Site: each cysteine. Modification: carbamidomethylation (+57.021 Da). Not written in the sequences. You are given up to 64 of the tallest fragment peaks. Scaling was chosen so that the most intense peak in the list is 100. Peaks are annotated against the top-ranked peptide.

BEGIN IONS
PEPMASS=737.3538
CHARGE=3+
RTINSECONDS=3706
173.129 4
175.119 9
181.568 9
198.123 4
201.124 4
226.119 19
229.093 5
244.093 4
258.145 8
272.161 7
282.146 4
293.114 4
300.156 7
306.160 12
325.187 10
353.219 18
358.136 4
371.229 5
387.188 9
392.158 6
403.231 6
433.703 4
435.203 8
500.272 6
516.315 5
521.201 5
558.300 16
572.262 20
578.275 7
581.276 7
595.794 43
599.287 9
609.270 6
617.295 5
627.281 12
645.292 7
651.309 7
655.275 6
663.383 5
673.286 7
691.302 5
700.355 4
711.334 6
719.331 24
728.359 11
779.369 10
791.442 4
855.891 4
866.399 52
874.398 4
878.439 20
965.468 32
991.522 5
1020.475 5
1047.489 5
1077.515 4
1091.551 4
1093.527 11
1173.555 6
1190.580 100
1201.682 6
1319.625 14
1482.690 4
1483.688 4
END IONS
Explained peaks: y1 +R (175.12); y2 +M (306.16); y3 +E (435.20); y4 +H (572.26); y5 +F (719.33); y6 +F (866.40); y6^2 (433.70); y7 +V (965.47); y8 +Q (1093.53); y9 +P (1190.58); y9^2 (595.79); y10 +E (1319.63); y11 +Y (1482.69); y13^2 +NN (855.89); b2 +LS (201.12); b3 +K[Acetyl] (371.23); b4 +E (500.27); b6 +NN (728.36); b8 +YE (1020.48); y9-NH3 (1173.56); y10-H2O^2 (651.31); b3-H2O (353.22); b6-NH3 (711.33); b7-NH3 (874.40); a2 (173.13); internal PQ-CO (198.12); internal PQ (226.12); internal NN (229.09); internal EN (244.09); internal SK[Acetyl] (258.15); internal YE (293.11); internal PQV (325.19); internal ENN (358.14); internal SK[Acetyl]E (387.19); internal NNY (392.16); internal ENNY (521.20); y11 M+1 (1483.69)
Sequence: LSK[Acetyl]ENNYEPQVFFHEMR
Confidence: firm
Could also be: nothing close
Modifications: acetylation on K3 | Elemental formula: C99H144N26O30S | Monoisotopic mass: 2209.0262 Da | Bonds covered: 14 of 16 | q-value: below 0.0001 | Protein's organism: Saccharomyces cerevisiae | Neutral mass: 2209.040 Da | Order not fixed by the main ion series: L1-S2
Likely co-fragmented peptide: LGEHNIDVLEGNEQFINAAK (3+), giving b3 (300.16); y4 (403.23); y5 (516.32); y6 (663.38); b7 (779.37); y7 (791.44); b8 (878.44); b9 (991.52); y10 (1091.55)

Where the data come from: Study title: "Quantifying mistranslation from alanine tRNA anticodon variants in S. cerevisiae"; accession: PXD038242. The sample was obtained from Saccharomyces cerevisiae. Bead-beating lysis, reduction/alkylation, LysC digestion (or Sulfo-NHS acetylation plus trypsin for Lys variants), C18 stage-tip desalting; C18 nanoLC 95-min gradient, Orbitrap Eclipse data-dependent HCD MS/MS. Sample details: material: cells; medium: medium lacking leucine and uracil. Digestion was done with trypsin. Tandem mass spectra were obtained on Orbitrap Eclipse by means of HCD fragmentation.